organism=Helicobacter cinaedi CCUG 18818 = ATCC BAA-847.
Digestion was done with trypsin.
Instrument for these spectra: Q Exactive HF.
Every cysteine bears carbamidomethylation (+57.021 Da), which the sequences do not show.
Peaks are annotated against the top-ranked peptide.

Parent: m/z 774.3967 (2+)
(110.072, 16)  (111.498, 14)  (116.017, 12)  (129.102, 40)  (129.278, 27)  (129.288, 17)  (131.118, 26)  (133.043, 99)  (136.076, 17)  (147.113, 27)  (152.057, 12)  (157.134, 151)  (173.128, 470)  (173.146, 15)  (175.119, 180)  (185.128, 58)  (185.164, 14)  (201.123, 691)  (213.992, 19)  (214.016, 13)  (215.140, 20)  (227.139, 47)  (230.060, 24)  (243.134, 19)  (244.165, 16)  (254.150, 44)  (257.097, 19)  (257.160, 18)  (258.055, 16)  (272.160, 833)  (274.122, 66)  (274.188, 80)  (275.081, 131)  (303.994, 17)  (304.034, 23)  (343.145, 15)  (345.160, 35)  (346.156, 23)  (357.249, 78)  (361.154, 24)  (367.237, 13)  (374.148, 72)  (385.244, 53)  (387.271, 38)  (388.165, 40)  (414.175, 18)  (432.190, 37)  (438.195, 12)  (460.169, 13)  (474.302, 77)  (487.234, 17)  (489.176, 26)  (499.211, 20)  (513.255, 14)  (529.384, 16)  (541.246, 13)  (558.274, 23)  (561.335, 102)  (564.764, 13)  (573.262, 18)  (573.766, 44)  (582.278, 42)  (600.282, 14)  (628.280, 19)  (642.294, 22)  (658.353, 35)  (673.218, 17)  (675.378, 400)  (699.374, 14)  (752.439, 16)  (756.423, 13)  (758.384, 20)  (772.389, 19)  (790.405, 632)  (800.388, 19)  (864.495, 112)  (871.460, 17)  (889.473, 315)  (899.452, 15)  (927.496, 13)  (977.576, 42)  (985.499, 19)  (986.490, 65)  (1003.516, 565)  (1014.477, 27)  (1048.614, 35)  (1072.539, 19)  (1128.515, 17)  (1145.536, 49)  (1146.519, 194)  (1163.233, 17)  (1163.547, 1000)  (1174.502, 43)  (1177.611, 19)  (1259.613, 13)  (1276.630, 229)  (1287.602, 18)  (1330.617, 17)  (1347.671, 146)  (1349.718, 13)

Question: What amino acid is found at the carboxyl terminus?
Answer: R, arginine.

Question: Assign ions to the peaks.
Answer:
175.119	y(1)+ +R
274.188	y(2)+ +V
387.271	y(3)+ +I
474.302	y(4)+ +S
561.335	y(5)+ +S
675.378	y(6)+ +N
790.405	y(7)+ +D
889.473	y(8)+ +V
1003.516	y(9)+ +N
1163.547	y(10)+ +C
582.278	y(10)++
1276.630	y(11)+ +I
1347.671	y(12)+ +A
201.123	b(2)+ +SL
272.160	b(3)+ +A
385.244	b(4)+ +I
758.384	b(7)+ +CNV
257.160	y(2)-NH3+
658.353	y(6)-NH3+
772.389	y(7)-H2O+
871.460	y(8)-H2O+
985.499	y(9)-H2O+
986.490	y(9)-NH3+
1145.536	y(10)-H2O+
1146.519	y(10)-NH3+
573.766	y(10)-NH3++
1259.613	y(11)-NH3+
254.150	b(3)-H2O+
367.237	b(4)-H2O+
642.294	b(6)-NH3+
173.128	a(2)+
244.165	a(3)+
357.249	a(4)+
157.134	internal-LA-CO
185.128	internal-LA
274.122	internal-IC
275.081	internal-CN
345.160	internal-AIC
374.148	internal-CNV
388.165	internal-ICN
487.234	internal-ICNV
489.176	internal-CNVD
133.043	immonium C(cam)

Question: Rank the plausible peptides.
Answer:
#1 SLAICNVDNSSIVR: confident

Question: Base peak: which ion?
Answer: m/z: 1163.547 | Ion: y(10)+ | Description: the last 10 residues (CNVDNSSIVR), charge 1+

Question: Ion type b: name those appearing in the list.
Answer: b2, b3, b4 and b7.

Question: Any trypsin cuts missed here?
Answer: Count: 0.